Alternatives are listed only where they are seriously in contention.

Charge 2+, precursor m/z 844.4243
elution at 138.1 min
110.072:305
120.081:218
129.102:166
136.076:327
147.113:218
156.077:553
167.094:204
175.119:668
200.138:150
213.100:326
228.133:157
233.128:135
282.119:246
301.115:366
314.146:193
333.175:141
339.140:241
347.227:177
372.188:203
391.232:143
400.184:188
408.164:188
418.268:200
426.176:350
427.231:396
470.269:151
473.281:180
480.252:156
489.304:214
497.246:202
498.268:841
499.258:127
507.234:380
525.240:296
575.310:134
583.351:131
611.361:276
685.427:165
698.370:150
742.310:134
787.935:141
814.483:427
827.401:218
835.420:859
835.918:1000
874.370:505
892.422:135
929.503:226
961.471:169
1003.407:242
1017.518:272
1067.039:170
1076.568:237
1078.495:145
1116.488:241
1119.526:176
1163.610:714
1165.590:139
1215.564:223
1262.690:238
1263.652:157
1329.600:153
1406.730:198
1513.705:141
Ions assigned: 175.119 -> y1 +R, 473.281 -> y4 +NIA, 685.427 -> y6 +IV, 814.483 -> y7 +E, 929.503 -> y8 +D, 1076.568 -> y9 +F, 1163.610 -> y10 +S, 1262.690 -> y11 +V, 1406.730 -> y13 +GS, 282.119 -> b2 +H[Carbamidomethyl]S, 339.140 -> b3 +G, 426.176 -> b4 +S, 525.240 -> b5 +V, 874.370 -> b8 +SFD, 1003.407 -> b9 +E, 1116.488 -> b10 +I, 1215.564 -> b11 +V, 1329.600 -> b12 +N, 1513.705 -> b14 +IA, 408.164 -> b4-H2O, 507.234 -> b5-H2O, 167.094 -> a1, 497.246 -> a5, 835.420 -> precursor-H2O(2+), 835.918 -> precursor-NH3(2+), 200.138 -> internal NI-CO, 228.133 -> internal NI, 110.072 -> H immonium, 120.081 -> F immonium
Possible identities:
#1 H[Carbamidomethyl]SGSVSFDEIVNIAR, probability 50%
#2 [Carbamidomethyl]-HSGSVSFDEIVNIAR, probability 20%
#3 none of these, probability 30%
Observed mass: 1686.834 Da

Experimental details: Conditions of this sample: organism: Gallus gallus; fraction: high-pH fraction 7. The peptides come from proteins digested with trypsin. Mass spectrometer Q Exactive, fragmentation HCD.